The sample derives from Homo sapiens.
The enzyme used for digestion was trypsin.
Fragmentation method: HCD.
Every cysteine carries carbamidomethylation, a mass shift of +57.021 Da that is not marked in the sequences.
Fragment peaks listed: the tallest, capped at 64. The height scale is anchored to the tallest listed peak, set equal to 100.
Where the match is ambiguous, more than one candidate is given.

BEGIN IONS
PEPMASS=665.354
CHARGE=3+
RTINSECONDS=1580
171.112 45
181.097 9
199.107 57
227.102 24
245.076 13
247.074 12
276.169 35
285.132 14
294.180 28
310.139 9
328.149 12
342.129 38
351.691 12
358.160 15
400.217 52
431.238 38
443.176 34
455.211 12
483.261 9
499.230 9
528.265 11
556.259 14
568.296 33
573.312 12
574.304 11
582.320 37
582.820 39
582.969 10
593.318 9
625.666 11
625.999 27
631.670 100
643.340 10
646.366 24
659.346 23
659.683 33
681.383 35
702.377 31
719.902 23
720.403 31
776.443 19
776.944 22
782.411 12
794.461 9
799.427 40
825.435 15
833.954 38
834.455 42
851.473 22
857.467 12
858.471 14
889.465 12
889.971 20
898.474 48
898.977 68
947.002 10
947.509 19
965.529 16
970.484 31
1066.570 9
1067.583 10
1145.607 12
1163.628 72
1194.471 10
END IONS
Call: TPEDIFKPTNGIIHHFK
Estimated probability: 99%
Monoisotopic mass: 1993.0421 Da | Matched intensity: 78% | Bonds covered: 14 of 16 | Protein: Tumor necrosis factor alpha-induced protein 3 (TNFAIP3, P21580) | Taxon: Homo sapiens | Residues whose order the peaks leave open: N10-G11, F16-K17
What each peak is: a2 at 171.112, b2-H2O at 181.097, b2 at 199.107, int(PE) at 227.102, int(ED) at 245.076, y2-H2O at 276.169, int(HF) at 285.132, y2 at 294.180, b3-H2O at 310.139, b3 at 328.149, int(PED) at 342.129, int(EDI) at 358.160, y3 at 431.238, b4 at 443.176, int(PEDI) at 455.211, a5 at 528.265, b5 at 556.259, y4 at 568.296, y10-H2O²⁺ at 573.312, y10²⁺ at 582.320, y10²⁺ M+1 at 582.820, y16³⁺ at 631.670, y11²⁺ at 646.366, parent-H2O³⁺ at 659.346, parent-NH3³⁺ at 659.683, y5 at 681.383, y12²⁺ at 719.902, y12²⁺ M+1 at 720.403, y13²⁺ at 776.443, y13²⁺ M+1 at 776.944, b14²⁺ at 782.411, y6 at 794.461, y14-NH3²⁺ at 825.435, y14²⁺ at 833.954, y7-NH3 at 834.455, y15-H2O²⁺ at 889.465, y15-NH3²⁺ at 889.971, y15²⁺ at 898.474, y15²⁺ M+1 at 898.977, y16²⁺ at 947.002, y16²⁺ M+1 at 947.509, y8 at 965.529, y9 at 1066.570, y10-H2O at 1145.607, y10 at 1163.628